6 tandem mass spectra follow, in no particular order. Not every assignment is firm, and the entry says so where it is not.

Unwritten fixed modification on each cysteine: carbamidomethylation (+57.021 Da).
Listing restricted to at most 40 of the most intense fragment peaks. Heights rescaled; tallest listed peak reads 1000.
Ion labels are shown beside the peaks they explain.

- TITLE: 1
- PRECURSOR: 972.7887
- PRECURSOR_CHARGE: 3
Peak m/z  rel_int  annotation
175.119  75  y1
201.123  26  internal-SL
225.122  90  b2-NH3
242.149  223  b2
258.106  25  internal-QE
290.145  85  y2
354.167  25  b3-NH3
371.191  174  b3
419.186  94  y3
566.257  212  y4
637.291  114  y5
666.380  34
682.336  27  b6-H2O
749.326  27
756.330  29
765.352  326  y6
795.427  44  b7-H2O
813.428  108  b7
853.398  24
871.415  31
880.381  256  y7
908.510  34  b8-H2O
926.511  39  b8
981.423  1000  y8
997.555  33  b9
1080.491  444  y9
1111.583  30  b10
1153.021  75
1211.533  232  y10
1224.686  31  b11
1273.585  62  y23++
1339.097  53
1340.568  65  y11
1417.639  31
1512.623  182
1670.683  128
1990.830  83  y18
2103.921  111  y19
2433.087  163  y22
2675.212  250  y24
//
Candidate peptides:
  LQELESLIANLGTGDEMVTDQAFEDR with a sodium ion in place of a proton (+21.982 Da) (unlocalised): 90%

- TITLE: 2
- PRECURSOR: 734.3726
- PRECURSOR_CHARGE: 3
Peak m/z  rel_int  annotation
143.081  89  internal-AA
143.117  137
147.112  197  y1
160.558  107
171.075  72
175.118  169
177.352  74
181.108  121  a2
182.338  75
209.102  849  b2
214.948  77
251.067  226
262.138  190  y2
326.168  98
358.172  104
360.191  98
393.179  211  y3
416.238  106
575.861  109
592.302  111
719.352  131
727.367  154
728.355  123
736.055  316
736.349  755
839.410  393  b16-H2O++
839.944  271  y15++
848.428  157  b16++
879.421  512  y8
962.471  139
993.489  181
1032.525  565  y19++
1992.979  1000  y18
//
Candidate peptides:
  HAAENPGK(+14.02)YNILGTNTIMDK: 35%
  anything else: 65%

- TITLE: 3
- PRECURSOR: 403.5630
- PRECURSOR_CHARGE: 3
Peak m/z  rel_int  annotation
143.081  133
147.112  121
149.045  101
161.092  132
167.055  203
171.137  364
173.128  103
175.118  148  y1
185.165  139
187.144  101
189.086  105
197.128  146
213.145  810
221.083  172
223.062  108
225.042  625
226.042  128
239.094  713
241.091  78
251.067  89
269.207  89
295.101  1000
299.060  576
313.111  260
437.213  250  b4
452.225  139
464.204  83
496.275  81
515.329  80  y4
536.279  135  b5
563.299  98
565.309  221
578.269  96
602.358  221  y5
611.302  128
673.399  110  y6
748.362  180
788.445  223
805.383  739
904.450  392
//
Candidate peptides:
  HAEVVASIK(+27.99)AR: 35%
  anything else: 65%

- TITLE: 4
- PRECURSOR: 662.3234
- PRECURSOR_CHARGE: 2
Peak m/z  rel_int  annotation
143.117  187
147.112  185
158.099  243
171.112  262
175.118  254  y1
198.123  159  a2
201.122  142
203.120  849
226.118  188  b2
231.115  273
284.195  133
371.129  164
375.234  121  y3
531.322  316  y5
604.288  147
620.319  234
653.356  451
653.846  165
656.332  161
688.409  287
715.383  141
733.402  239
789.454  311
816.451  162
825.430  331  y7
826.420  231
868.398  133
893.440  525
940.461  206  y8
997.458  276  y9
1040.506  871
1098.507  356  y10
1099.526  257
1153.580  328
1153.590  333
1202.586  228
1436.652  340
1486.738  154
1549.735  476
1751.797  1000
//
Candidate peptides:
  (+26.02)-QATGDYMGVSLR: 80%
  anything else: 20%

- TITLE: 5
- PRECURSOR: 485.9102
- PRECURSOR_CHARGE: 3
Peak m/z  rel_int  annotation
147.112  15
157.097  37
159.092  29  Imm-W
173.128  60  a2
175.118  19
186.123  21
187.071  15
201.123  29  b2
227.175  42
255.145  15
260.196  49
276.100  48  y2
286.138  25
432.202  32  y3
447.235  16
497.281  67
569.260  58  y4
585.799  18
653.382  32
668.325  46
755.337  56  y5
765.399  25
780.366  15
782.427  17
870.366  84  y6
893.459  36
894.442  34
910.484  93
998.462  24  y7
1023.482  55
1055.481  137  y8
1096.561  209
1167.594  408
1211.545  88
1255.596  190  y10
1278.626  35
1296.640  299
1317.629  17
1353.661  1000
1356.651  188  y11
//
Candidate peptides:
  VTSLGKDWHRPC: 99%

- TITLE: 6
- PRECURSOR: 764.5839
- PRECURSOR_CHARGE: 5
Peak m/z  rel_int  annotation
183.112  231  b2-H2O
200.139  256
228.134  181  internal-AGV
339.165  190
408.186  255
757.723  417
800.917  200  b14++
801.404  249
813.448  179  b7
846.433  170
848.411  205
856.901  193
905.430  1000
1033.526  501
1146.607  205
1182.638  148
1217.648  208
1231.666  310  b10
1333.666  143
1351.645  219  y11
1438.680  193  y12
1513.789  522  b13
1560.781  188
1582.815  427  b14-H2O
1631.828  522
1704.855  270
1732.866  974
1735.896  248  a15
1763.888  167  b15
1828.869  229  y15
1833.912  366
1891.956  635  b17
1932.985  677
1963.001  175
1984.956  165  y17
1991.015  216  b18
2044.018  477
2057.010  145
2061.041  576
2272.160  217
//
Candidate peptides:
  LSRDELVK(+14.02)FEPGQSYAGVVQYSHSQMQEHVSLR: 30%
  LSRDELVKFE(+14.02)PGQSYAGVVQYSHSQMQEHVSLR: 5%
  anything else: 65%
Localization is not certain.

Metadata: Origin (species): Homo sapiens. Observational proteomic study comparing podocyte proteins in laser-microdissected glomeruli from kidney biopsies of adults with minimal change disease and primary focal segmental glomerulosclerosis against membranous nephropathy (proteinuric control) and time-zero kidney transplant biopsies (nonproteinuric control). Each case was processed and analysed separately by label-free LC-MS/MS. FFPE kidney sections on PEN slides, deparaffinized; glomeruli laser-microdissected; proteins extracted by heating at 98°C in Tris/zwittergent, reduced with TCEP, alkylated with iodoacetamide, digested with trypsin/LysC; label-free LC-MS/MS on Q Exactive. Digestion protease: trypsin. Instrument used: Q Exactive.